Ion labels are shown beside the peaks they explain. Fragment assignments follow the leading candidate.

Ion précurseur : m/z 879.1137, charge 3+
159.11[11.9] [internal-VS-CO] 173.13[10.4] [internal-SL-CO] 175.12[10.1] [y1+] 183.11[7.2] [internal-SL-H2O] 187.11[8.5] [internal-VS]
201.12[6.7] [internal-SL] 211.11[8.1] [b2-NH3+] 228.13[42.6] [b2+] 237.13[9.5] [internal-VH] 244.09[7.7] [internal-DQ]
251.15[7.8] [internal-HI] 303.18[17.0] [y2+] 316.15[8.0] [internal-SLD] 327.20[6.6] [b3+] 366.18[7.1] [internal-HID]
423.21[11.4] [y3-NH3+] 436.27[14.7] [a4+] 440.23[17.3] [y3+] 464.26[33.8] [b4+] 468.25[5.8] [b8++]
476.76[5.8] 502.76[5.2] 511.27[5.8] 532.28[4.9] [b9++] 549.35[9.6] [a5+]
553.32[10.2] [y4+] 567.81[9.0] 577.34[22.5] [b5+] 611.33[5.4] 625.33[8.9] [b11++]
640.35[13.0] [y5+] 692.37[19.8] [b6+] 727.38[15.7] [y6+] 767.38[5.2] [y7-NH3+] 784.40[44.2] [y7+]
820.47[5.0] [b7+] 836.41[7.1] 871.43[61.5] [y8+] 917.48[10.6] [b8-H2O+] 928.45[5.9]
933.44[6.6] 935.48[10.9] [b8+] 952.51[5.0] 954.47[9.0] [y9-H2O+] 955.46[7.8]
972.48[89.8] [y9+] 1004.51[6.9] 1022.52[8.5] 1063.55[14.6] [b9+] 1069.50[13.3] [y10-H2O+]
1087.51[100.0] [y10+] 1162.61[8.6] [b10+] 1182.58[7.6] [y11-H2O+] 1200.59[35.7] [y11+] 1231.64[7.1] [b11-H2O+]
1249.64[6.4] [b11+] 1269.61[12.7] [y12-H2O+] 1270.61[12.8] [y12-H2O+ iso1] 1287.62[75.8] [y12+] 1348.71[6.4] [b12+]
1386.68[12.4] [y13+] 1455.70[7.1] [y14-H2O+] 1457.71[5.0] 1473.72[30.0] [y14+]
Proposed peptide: INVHIDKDQVSVSLDTSGSSLHQR
Match confidence: near certain, 99%
Modifications: none
Molecular formula: C110H183N35O40
Calculated mass: 2634.3362 Da
Precursor error: -6.4 ppm
Explained intensity: 92%
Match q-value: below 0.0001
Protein: RNA methylase (Fjoh_2495, A5FH00)
Residues: 142-165
Residues whose order the peaks leave open: I1-N2

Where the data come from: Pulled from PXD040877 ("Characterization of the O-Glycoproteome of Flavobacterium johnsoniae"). The sample was prepared from Flavobacterium johnsoniae UW101. Sample details: strain: UW101; material: soluble fraction; extract: SDS-PAGE gel bands, trypsin digest. Proteolysis was carried out with trypsin. The instrument in this experiment was Orbitrap Fusion Lumos.